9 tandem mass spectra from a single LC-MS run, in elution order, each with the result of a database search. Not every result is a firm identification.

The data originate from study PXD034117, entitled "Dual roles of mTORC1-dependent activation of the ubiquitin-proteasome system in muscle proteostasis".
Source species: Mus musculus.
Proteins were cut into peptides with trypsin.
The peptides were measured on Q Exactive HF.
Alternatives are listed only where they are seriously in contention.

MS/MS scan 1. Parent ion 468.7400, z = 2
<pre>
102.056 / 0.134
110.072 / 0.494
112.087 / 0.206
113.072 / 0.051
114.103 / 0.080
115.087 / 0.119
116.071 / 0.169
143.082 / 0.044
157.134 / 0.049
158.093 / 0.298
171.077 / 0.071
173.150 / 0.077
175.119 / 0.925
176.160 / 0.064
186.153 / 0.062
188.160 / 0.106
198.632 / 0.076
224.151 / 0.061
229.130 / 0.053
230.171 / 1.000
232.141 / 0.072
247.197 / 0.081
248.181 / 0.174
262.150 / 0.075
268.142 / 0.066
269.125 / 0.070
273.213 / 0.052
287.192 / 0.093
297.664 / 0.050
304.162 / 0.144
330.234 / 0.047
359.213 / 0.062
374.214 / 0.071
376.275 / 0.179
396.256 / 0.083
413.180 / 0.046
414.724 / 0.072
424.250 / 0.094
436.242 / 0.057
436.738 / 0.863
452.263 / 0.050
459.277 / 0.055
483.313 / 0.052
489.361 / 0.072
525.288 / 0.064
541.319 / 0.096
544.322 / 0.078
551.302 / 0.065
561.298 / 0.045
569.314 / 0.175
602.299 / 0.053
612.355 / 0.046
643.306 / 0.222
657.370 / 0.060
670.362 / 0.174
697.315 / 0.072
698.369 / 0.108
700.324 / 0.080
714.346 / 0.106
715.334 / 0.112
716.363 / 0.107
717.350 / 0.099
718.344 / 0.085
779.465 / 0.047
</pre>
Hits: unknown

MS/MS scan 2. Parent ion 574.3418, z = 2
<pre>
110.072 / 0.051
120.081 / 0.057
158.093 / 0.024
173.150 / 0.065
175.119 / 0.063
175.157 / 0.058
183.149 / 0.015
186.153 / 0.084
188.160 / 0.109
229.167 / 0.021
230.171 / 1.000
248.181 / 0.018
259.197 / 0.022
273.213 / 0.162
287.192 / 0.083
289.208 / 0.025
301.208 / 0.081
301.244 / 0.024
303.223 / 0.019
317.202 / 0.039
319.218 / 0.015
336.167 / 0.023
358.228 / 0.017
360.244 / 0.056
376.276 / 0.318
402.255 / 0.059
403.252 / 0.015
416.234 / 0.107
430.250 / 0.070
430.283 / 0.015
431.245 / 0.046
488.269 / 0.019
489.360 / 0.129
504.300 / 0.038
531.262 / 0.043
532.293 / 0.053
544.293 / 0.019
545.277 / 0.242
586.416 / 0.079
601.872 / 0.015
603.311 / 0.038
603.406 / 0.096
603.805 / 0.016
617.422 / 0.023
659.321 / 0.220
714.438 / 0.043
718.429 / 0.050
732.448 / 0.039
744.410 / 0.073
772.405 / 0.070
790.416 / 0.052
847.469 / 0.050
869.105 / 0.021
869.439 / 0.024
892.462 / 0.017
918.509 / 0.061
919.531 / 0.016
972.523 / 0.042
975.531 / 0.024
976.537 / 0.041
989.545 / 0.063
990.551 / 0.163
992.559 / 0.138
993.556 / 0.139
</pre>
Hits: {"(tmt)-AEDGGLK(tmt)": 0.45}
Identified fragments:
230.171,tag ion
376.276,y1+
545.277,b3+
659.321,b5+
273.213,a1+
489.360,y2+
603.406,y4+
301.208,b1+
744.410,a6+
772.405,b6+
430.250,b2+
402.255,a2+
847.469,y6+
718.429,y5+

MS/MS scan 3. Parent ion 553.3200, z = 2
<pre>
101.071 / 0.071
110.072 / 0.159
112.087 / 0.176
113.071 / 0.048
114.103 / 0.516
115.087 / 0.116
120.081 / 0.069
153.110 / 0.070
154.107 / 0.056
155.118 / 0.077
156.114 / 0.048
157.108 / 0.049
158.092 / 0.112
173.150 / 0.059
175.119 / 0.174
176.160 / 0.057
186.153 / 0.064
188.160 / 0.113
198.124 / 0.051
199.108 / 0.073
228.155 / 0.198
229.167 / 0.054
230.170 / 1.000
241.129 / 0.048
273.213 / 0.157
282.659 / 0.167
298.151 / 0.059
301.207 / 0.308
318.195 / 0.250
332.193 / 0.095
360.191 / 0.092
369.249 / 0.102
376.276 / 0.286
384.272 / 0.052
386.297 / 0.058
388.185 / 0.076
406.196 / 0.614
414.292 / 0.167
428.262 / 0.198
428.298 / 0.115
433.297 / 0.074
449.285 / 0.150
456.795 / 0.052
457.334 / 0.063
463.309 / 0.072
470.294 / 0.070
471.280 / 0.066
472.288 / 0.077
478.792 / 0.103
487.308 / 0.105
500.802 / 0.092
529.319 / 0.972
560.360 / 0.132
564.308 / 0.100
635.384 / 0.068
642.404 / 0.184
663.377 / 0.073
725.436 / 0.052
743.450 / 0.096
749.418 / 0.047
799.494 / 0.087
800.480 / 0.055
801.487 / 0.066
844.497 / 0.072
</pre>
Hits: unidentified

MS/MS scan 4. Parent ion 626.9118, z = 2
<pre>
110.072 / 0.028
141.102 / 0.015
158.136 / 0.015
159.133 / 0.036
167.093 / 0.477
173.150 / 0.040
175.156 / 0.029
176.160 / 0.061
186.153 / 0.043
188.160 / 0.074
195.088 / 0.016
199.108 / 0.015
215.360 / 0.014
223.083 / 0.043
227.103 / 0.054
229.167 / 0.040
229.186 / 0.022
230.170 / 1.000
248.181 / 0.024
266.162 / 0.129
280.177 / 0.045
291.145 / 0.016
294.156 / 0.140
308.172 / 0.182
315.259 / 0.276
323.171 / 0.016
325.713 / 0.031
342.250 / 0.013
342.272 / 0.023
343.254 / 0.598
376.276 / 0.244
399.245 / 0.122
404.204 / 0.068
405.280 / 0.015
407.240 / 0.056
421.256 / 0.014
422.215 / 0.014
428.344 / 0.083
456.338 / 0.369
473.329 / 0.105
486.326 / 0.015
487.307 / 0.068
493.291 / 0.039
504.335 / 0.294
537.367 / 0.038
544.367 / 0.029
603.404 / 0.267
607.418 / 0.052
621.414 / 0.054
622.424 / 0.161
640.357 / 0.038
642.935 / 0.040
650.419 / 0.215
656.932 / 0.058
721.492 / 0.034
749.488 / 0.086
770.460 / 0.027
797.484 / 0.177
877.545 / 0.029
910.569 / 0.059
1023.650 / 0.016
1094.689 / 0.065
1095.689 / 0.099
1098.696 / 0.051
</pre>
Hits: unknown

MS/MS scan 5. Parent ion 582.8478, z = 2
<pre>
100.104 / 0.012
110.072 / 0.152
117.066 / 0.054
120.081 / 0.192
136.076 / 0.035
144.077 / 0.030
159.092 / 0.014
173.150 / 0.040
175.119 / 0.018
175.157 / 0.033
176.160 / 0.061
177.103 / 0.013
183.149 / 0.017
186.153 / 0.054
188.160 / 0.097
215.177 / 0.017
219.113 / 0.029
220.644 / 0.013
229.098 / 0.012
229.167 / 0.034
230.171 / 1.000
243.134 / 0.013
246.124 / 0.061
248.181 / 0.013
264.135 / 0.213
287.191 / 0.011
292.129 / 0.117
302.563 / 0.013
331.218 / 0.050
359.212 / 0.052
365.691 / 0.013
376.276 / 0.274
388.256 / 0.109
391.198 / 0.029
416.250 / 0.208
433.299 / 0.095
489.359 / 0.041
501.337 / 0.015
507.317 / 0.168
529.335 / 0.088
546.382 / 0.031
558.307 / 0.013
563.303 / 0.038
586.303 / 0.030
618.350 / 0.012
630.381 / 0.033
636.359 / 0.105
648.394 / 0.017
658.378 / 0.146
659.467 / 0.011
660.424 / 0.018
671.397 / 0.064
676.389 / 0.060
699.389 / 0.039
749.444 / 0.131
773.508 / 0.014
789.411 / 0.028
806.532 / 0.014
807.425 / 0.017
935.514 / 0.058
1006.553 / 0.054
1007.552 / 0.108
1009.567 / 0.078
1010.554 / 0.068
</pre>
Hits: not identified

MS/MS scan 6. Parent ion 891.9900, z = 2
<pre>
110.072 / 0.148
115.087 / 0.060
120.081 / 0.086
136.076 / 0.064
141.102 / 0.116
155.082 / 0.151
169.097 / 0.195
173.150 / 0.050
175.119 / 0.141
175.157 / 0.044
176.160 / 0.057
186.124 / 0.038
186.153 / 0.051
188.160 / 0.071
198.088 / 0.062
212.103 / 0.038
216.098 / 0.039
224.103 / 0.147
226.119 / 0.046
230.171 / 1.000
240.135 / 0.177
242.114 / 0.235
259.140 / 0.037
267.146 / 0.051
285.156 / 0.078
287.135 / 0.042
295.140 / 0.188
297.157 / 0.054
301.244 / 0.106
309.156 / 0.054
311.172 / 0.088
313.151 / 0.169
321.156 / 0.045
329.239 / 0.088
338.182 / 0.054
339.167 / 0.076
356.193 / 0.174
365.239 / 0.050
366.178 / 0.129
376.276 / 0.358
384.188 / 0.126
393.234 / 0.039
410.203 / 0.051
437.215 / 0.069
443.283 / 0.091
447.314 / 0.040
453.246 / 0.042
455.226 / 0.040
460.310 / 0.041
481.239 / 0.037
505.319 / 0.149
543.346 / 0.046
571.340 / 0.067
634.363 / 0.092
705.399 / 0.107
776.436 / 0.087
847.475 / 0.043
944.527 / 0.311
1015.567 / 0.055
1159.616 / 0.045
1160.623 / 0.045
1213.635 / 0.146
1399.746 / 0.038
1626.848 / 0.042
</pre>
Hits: unknown

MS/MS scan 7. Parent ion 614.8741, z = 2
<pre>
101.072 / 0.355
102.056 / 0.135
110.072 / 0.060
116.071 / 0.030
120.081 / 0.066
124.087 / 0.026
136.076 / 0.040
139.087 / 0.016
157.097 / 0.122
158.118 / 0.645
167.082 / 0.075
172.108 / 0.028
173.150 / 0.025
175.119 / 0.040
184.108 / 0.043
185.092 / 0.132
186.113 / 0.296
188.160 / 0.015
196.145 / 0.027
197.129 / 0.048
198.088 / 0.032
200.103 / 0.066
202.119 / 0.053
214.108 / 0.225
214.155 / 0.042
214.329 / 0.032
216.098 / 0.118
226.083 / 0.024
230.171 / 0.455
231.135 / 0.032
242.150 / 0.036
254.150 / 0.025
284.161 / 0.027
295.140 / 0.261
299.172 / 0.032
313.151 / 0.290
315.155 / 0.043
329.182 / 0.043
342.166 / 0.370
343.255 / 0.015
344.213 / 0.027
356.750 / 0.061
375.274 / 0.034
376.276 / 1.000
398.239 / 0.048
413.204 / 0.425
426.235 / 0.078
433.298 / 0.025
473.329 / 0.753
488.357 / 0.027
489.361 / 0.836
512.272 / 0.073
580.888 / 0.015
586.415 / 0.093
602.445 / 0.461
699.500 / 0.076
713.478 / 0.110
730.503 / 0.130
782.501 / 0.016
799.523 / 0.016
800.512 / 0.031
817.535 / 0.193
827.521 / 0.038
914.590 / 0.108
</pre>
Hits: no reliable match

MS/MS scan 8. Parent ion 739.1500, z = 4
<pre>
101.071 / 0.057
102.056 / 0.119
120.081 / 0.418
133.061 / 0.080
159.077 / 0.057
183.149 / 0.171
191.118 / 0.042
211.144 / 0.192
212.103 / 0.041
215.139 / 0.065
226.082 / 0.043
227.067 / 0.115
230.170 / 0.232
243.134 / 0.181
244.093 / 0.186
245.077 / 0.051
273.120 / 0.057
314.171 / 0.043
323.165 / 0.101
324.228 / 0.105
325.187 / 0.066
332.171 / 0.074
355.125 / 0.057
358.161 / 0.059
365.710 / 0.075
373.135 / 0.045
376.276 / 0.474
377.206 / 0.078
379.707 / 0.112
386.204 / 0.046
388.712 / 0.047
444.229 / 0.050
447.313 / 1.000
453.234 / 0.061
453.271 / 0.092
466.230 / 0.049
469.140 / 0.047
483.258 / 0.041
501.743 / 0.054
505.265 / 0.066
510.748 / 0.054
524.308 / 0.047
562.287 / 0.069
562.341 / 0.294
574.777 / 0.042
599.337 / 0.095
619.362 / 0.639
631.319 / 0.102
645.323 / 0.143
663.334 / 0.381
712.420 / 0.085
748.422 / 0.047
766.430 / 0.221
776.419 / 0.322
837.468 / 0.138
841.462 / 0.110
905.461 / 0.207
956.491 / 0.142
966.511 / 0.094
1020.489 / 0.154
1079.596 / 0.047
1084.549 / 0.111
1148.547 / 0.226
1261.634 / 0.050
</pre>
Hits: unidentified

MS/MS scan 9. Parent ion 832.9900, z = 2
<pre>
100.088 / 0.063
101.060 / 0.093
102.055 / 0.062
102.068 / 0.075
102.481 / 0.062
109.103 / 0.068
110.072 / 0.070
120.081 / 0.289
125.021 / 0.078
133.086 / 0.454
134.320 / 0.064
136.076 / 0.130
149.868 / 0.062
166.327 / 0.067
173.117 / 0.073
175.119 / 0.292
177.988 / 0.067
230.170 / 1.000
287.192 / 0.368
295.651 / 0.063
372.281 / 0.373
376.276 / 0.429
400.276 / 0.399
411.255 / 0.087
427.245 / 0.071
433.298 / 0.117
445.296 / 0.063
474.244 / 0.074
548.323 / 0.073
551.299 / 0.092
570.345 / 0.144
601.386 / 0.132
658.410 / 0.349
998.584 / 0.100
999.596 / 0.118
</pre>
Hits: unassigned